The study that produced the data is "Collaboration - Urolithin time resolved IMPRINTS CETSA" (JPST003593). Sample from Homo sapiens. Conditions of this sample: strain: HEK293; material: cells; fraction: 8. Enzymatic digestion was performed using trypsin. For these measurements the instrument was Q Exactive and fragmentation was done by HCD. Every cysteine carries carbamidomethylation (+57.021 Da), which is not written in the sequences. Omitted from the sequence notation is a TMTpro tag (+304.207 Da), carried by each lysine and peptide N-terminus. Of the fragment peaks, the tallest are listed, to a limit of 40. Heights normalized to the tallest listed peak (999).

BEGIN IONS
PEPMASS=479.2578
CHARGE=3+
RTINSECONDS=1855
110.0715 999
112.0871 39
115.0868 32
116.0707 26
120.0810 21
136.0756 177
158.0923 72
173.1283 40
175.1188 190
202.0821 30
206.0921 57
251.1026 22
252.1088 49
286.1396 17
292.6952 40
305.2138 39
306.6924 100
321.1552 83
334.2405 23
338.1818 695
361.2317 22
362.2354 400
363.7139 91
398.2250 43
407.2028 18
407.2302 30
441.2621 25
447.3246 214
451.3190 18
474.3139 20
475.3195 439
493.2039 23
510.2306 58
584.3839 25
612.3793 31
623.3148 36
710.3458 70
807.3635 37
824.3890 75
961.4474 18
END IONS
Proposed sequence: GIHNSIGDYR
Chance of being right: 0.99
Formula: C56[13C]7H99N17[15N]2O19 | Calculated mass: 1434.7540 Da | Intensity explained: 92% | Bond coverage: 8 of 9 | Protein: Desmoplakin (DSP, P15924) | Location: 223-232 | Taxon: Homo sapiens | Neutral mass: 1434.752 Da
Annotated peaks: H immonium at 110.0715, R-NH3 immonium at 112.0871, Y immonium at 136.0756, y1-NH3 at 158.0923, y1 at 175.1188, internal NS at 202.0821, internal HN at 252.1088, internal IGD at 286.1396, whole tag at 305.2138, b3 2+ at 306.6924, y2-NH3 at 321.1552, a1 at 334.2405, y2 at 338.1818, b1 at 362.2354, b4 2+ at 363.7139, b5-H2O 2+ at 398.2250, b5 2+ at 407.2302, a2 at 447.3246, b2 at 475.3195, y4-NH3 at 493.2039, y4 at 510.2306, a3 at 584.3839, b3 at 612.3793, y5 at 623.3148, y6 at 710.3458, y7-NH3 at 807.3635, y7 at 824.3890, y8 at 961.4474